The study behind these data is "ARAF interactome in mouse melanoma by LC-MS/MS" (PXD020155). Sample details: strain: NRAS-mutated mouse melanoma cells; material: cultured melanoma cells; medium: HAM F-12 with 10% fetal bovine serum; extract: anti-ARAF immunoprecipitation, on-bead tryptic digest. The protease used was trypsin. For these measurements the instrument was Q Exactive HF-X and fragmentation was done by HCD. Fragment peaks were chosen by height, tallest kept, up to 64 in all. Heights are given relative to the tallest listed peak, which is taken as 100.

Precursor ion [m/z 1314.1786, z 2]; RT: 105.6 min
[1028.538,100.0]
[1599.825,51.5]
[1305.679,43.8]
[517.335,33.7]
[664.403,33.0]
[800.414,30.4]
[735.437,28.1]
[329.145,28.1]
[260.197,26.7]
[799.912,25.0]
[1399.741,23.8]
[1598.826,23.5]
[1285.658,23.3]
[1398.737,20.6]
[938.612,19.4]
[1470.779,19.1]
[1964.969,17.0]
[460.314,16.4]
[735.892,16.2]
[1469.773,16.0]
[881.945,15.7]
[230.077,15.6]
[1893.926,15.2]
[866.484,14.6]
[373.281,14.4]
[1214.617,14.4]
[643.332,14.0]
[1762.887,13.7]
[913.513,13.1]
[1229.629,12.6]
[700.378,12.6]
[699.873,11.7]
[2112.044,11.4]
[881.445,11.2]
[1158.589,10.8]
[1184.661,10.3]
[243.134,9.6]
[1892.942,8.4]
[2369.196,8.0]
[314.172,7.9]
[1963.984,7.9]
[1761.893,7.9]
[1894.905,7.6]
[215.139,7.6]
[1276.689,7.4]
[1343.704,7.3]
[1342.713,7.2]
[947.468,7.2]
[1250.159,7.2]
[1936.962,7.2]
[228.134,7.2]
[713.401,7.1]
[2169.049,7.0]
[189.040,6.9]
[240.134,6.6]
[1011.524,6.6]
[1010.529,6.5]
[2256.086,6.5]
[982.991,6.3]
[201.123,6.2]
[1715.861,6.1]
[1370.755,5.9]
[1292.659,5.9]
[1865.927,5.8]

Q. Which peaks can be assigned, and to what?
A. y2 = 260.197, y3 = 373.281, y4 = 460.314, y5 = 517.335, y6 = 664.403, y7 = 735.437, y8 = 866.484, y10 = 1158.589, y11 = 1229.629, y12 = 1342.713, y14 = 1599.825, y14^2 = 800.414, b2 = 243.134, b6 = 713.401, b8 = 913.513, b9 = 1028.538, b10 = 1214.617, b11 = 1285.658, b11^2 = 643.332, b12 = 1398.737, b12^2 = 699.873, b13 = 1469.773, b14 = 1598.826, b14^2 = 799.912, b15 = 1761.893, b15^2 = 881.445, b16 = 1892.942, b17 = 1963.984, b9-18 = 1010.529, b9-17 = 1011.524, a2 = 215.139, p-17^2 = 1305.679, VT internal = 201.123, LAE internal = 314.172, b12^2+i = 700.378, b15^2+i = 881.945, b12+i = 1399.741, b13+i = 1470.779, b15+i = 1762.887

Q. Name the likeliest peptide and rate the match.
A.
#1 ELVTNRTVDWALAEYMAFGSLLK, 98%

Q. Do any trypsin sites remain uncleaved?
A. Yes, 1: after R6.

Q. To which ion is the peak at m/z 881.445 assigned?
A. m/z 881.445 = b15^2; the first 15 residues (ELVTNRTVDWALAEY), charge 2+.

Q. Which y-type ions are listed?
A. y2, y3, y4, y5, y6, y7, y8, y10, y11, y12 and y14.